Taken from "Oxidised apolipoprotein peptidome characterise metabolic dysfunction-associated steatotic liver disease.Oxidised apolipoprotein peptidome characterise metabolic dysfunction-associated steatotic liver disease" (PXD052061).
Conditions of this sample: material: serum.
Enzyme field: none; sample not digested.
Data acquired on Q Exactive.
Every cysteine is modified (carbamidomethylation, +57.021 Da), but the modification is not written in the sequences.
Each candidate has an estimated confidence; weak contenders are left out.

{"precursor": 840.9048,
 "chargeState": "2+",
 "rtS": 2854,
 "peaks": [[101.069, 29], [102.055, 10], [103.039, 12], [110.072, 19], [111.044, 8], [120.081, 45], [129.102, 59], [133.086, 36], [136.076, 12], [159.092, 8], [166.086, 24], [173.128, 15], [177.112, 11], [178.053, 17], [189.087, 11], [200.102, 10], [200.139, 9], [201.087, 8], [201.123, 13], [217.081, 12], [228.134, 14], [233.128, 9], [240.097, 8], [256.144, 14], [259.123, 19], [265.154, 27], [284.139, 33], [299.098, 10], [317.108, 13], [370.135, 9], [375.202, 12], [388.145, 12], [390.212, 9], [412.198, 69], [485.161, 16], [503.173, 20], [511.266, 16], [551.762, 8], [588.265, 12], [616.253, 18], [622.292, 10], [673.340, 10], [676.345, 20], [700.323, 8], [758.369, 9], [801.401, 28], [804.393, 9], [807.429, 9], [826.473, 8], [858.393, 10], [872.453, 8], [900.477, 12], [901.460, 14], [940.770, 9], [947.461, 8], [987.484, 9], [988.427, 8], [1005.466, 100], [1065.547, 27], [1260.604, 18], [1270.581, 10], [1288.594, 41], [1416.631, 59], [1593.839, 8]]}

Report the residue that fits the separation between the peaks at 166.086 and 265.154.
The residue matching the gap of 99.068 is valine (V), residue mass 99.068.

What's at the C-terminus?
Phenylalanine, symbol F.

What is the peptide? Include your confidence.
GGSDADIKNFPWQVF
How sure: near certain, 99%

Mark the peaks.
| m/z | ion |
|---|---|
| 120.08 | immonium F |
| 159.09 | immonium W |
| 166.09 | y1 |
| 200.14 | int QV-CO |
| 228.13 | int QV |
| 256.14 | int PW-CO |
| 265.15 | y2 |
| 284.14 | int PW |
| 299.10 | b4-H2O |
| 317.11 | b4 |
| 370.14 | b5-H2O |
| 375.20 | y3-H2O |
| 388.15 | b5 |
| 390.21 | int KNF |
| 412.20 | int PWQ |
| 485.16 | b6-H2O |
| 503.17 | b6 |
| 511.27 | int PWQV |
| 551.76 | b11^2 |
| 588.27 | a7 |
| 616.25 | b7 |
| 676.35 | y5 |
| 700.32 | b13-NH3^2 |
| 758.37 | b14^2 |
| 858.39 | b9 |
| 988.43 | b10-NH3 |
| 1005.47 | b10 |
| 1065.55 | y8 |
| 1260.60 | a12 |
| 1270.58 | b12-H2O |
| 1288.59 | b12 |